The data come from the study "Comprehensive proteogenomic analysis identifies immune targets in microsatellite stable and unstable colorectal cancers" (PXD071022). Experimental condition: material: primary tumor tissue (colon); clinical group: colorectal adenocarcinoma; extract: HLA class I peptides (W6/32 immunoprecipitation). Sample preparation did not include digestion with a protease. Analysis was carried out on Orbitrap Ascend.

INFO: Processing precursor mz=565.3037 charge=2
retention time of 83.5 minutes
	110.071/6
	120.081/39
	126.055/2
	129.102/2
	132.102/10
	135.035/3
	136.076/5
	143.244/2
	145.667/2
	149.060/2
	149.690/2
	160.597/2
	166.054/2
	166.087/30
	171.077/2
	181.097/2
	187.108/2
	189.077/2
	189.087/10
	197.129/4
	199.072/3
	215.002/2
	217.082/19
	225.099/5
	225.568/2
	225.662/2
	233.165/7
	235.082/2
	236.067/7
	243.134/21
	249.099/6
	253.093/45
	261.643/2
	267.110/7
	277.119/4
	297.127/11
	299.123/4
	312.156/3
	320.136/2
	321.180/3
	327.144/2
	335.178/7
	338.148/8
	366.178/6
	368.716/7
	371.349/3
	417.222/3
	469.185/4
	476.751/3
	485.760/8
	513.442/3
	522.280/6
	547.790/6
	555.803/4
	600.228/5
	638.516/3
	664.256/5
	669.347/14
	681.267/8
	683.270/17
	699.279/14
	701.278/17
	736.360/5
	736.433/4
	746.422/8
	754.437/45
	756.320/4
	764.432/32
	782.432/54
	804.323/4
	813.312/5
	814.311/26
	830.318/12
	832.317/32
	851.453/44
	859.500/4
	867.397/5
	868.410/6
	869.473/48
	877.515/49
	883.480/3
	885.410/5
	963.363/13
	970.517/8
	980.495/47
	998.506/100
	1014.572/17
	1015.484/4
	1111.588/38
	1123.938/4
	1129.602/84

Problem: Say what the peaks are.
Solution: 132.102 = y1, 764.432 = y6, 877.515 = y7, 1014.572 = y8, 253.093 = b2, 366.178 = b3, 522.280 = b4, 261.643 = b4²⁺, 669.347 = b5, 335.178 = b5²⁺, 782.432 = b6, 998.506 = b8, 243.134 = y2-H2O, 746.422 = y6-H2O, 859.500 = y7-H2O, 235.082 = b2-H2O, 851.453 = b7-H2O, 980.495 = b8-H2O, 225.099 = a2, 754.437 = a6, 970.517 = a8, 1129.602 = p, 189.087 = int(SE-CO), 199.072 = int(SE-H2O), 217.082 = int(SE), 110.071 = Imm-H, 120.081 = Imm-F

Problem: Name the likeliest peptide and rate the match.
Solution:
  DHIRFISEL (0.99)
Another precursor seems to contribute: EHAMETMMF, 2+, precursor 563.72. Ions: 166.087 = y1, 267.110 = b2, 297.127 = y2, 338.148 = b3, 469.185 = b4, 699.279 = b6, 830.318 = b7